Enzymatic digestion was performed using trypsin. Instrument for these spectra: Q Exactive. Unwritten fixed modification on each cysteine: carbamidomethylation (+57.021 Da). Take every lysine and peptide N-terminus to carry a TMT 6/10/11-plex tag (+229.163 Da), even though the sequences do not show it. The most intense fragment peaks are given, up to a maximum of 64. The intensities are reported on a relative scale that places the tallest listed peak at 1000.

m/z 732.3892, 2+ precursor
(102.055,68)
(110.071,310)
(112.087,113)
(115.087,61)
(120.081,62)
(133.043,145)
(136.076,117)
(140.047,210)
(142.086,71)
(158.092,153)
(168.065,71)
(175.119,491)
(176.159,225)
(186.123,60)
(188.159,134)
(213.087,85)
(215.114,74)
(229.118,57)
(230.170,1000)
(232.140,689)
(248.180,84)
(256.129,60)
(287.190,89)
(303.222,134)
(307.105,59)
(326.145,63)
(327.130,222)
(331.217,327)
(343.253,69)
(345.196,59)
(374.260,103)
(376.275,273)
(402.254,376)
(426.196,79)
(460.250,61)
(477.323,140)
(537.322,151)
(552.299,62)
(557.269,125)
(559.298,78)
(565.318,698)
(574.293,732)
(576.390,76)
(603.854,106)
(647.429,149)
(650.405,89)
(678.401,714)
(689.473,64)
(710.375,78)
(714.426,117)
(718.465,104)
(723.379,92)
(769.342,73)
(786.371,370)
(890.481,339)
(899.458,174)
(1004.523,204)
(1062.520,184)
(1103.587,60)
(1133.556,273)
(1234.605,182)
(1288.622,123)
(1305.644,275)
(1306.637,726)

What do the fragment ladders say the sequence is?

Precursor (2+) at m/z 732.3892: neutral mass 1462.764 Da.

y series, read from the C-terminus, starting from water plus a proton (19.018):
y1 175.119: +156.101 = R
y2 232.140: +57.021 = G
y4 460.250: +228.110 = a gap, perhaps D + L/I, or E + V, or M + P
y5 574.293: +114.043 = N
y7 786.371: +212.078 = a gap, perhaps D + P
y8 899.458: +113.087 = L/I
y9 1062.520: +163.062 = Y
y10 1133.556: +71.036 = A
Interval from the last y ion to the full peptide (MH+): 330.22 = T with the terminal +229.16

The b series goes from the N-terminus, and its starting value is a proton (1.007):
b1 331.217: +330.210 = T with the terminal +229.16
b2 402.254: +71.037 = A
b3 565.318: +163.064 = Y
b4 678.401: +113.083 = L/I
b6 890.481: +212.080 = a gap, perhaps D + P
b7 1004.523: +114.042 = N
b8 1103.587: +99.064 = V
The last b ion falls 342.17 short of MH+ minus water, which corresponds to a gap, perhaps R + W

Between the cleavages of b 1103.587 and y 232.140, by the precursor mass: 129.05 = E

Combined: TAYL(212.080 Da)NVEGR. These steps give only the mass of each gap. L stands for leucine or isoleucine, which have the same mass.

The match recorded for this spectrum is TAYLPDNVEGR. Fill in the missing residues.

212.080 Da is PD, whose residues add up to 212.080.
Calculated mass 1462.762 Da; observed 1462.764 Da.

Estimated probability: 0.99
Assignments:
102.055: E immonium
112.087: R-NH3 immonium
136.076: Y immonium
158.092: y(1)-NH3
175.119: y(1)
213.087: PD internal
215.114: y(2)-NH3
229.118: VE internal
230.170: tag ion
232.140: y(2)
303.222: a(1)
327.130: PDN internal
331.217: b(1)
374.260: a(2)
402.254: b(2)
426.196: PDNV internal
460.250: y(4)
537.322: a(3)
557.269: y(5)-NH3
565.318: b(3)
574.293: y(5)
650.405: a(4)
678.401: b(4)
723.379: prec-H2O 2+
769.342: y(7)-NH3
786.371: y(7)
890.481: b(6)
899.458: y(8)
1004.523: b(7)
1062.520: y(9)
1103.587: b(8)
1133.556: y(10)